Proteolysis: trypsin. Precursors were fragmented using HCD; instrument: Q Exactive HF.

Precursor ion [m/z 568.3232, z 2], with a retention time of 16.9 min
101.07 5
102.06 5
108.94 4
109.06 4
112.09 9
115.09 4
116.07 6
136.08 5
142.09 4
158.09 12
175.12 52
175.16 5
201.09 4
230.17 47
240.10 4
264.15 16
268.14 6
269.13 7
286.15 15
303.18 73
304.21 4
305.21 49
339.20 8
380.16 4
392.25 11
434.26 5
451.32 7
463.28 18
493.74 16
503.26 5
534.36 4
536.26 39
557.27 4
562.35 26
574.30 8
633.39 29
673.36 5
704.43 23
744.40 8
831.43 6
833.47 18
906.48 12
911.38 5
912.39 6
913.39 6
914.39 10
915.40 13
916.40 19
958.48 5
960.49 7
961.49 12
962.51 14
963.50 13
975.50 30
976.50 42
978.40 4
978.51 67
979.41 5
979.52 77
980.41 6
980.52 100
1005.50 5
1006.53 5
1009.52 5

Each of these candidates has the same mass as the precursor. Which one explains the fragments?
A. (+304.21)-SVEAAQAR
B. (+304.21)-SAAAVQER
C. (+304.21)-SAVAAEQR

Result: C, (+304.21)-SAVAAEQR. The b and y ion matches total 3 for A, 6 for B and 12 for C.

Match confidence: 99%
Marked peaks: y1 +R 175.12, y2 +Q 303.18, y4 +AE 503.26, y5 +A 574.30, y6 +V 673.36, y7 +A 744.40, b1 +(+304.21)-S 392.25, b2 +A 463.28, b3 +V 562.35, b4 +A 633.39, b5 +A 704.43, b6 +E 833.47, y1-17 158.09, y2-17 286.15, y5-17 557.27, a3 534.36, imm. Q 101.07, imm. E 102.06, imm. R-17 112.09, cleaved tag 305.21